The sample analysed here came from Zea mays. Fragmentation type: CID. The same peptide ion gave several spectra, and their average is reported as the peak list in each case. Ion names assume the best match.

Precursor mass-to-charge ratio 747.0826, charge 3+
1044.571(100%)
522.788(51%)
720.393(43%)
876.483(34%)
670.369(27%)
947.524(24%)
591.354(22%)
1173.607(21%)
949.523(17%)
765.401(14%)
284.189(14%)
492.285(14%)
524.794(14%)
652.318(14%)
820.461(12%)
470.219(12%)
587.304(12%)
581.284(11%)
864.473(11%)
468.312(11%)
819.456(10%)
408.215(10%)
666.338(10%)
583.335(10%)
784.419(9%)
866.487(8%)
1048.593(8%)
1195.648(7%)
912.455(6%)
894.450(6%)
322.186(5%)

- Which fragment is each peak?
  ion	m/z
y2 +FR	322.19
y4 +AV	492.29
y5 +V	591.35
y6 +E	720.39
y7 +V	819.46
y8 +G	876.48
y9 +A	947.52
y10 +P	1044.57
y10++	522.79
y11 +E	1173.61
y11++	587.30
b3 +AIV	284.19
b5 +LA	468.31
b6 +D	583.34
b7 +S	670.37
b9 +PV	866.49
b12 +TVE	1195.65
b10-H2O	949.52
b11-H2O	1048.59

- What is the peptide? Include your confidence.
  AIVLADSPVTVEPAGVEVAVFR
Est. probability: 99%

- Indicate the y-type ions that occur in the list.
  y2, y4, y5, y6, y7, y8, y9, y10 and y11.

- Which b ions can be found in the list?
  b3, b5, b6, b7, b9 and b12.

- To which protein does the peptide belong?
  Riboflavin biosynthesis protein PYRD, chloroplastic (PYRD, B6TRH4), residues 280 to 301.

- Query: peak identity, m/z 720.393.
  The ion y6 accounts for m/z 720.393: the last 6 residues (EVAVFR), charge 1+.